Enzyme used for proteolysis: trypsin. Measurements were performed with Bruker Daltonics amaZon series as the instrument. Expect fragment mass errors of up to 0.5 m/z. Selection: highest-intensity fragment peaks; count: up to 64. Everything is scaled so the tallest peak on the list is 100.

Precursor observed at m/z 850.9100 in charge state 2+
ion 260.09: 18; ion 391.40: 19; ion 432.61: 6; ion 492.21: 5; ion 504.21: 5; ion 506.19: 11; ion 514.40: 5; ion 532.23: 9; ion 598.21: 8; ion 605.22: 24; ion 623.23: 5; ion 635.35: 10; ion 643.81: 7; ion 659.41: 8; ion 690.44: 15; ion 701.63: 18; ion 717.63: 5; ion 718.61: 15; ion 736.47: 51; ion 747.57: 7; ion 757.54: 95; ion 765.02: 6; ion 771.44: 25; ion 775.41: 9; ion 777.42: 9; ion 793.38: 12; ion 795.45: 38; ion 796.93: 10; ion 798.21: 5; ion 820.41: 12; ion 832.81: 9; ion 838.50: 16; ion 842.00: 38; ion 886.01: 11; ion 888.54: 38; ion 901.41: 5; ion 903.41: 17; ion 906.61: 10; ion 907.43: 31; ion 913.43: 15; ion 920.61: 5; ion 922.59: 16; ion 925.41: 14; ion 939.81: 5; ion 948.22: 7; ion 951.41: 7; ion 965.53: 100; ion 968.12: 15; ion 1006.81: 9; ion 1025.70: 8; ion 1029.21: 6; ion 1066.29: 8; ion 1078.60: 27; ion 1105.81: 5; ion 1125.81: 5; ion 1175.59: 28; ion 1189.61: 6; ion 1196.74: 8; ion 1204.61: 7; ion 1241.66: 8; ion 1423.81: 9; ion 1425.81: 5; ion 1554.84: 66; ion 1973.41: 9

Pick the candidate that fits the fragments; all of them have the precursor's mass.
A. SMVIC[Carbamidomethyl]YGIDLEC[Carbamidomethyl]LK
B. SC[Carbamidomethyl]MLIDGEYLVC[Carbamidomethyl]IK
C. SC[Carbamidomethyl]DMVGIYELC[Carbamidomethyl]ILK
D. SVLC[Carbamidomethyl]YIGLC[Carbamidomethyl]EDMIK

Best fit: D
How many b and y ions does each candidate match? 4 for A, 7 for B, 3 for C and 16 for D.

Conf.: confident, 99%
Fragment assignments: y(2) 260.09; y(3) 391.40; y(4) 506.19; b(5)-H2O 605.22; b(5) 623.23; y(5) 635.35; y(11)^2+ 701.63; b(6) 736.47; b(7)-H2O 775.41; y(6)-H2O 777.42; b(7) 793.38; y(6) 795.45; precursor-H2O^2+ 842.00; b(8)-H2O 888.54; b(8) 906.61; y(8) 965.53; y(9) 1078.60; y(10) 1241.66; b(12)-H2O 1423.81; b(13) 1554.84